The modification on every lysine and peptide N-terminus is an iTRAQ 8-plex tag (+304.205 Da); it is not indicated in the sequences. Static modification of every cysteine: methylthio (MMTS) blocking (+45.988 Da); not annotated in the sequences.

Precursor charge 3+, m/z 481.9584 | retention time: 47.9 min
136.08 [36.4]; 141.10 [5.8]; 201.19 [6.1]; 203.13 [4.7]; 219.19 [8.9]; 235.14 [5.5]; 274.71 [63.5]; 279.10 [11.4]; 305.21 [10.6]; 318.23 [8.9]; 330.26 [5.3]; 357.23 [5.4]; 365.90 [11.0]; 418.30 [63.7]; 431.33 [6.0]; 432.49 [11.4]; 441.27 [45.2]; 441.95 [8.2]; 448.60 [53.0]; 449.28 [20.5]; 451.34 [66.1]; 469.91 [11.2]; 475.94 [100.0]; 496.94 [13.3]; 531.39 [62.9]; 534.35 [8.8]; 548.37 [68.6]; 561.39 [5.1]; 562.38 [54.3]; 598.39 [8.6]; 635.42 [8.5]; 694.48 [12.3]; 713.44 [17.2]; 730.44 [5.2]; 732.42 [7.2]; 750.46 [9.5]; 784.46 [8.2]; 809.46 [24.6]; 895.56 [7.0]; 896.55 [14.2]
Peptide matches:
1. LIYDSPK [0.98]
Theoretical neutral mass: 1442.8594 Da; Precursor mass error: -4.2 ppm; Explained intensity: 61%; Bond coverage: 6 of 6; Residues whose order the peaks leave open: none
Labelled peaks:
- precursor-H2O+++, 475.94
- y2, 548.37
- y1, 451.34
- b1, 418.30
- y2++, 274.71
- b2, 531.39
- Imm-Y, 136.08
- b4, 809.46
- b5, 896.55
- b3, 694.48
- y4, 750.46
- y3++, 318.23
- y3, 635.42
- y4-H2O, 732.42
- y5-H2O, 895.56

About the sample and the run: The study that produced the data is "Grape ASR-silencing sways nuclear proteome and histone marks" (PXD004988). The biological source of the sample is Vitis vinifera. Conditions of this sample: strain: 41B embryogenic cell line; material: nuclei of embryogenic suspension cells; medium: half-strength MS medium with glycerol, maltose and naphthoxyacetic acid; extract: NaCl fraction (nucleosolic proteins); itraq mix: wild type (4 channels) and VvMSA-RNAi (4 channels). Proteins were cut into peptides with trypsin. Measurements were performed with LTQ Orbitrap Velos as the instrument. Fragments were measured at unit resolution, so match them within 0.5 m/z.